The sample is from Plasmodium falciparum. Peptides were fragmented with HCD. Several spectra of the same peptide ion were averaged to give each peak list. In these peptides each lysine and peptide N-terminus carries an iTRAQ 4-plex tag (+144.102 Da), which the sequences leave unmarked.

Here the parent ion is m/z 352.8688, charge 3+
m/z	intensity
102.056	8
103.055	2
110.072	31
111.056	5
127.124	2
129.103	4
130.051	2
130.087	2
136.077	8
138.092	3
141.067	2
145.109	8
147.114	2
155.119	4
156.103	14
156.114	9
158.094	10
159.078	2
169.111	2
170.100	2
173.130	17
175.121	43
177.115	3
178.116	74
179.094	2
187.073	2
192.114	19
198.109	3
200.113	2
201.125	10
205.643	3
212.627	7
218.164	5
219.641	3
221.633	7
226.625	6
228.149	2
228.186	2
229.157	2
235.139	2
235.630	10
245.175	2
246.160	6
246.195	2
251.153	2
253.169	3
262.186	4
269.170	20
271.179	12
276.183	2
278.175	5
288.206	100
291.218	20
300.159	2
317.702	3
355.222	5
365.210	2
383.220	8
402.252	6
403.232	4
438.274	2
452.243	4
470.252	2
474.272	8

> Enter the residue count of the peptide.
The peptide has 8 residues.

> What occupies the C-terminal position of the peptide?
R = arginine.

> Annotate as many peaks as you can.
mz,ion
175.121,y1 +R
288.206,y2 +I
403.232,y3 +D
474.272,y4 +A
246.160,b1 +T
383.220,b2 +H
192.114,b2++
470.252,b3 +S
235.630,b3++
158.094,y1-NH3
271.179,y2-NH3
365.210,b2-H2O
452.243,b3-H2O
226.625,b3-H2O++
218.164,a1
355.222,a2
159.078,AD-CO internal
173.130,SI-CO internal
187.073,AD internal
201.125,SI internal
300.159,IAD internal
110.072,imm(H)
145.109,cleaved tag

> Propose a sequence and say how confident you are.
THSIADIR - 99%

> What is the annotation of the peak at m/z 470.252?
The peak at m/z 470.252 is b3: the first 3 residues (THS), charge 1+.

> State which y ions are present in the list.
y1, y2, y3 and y4.

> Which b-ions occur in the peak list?
b1, b2 and b3.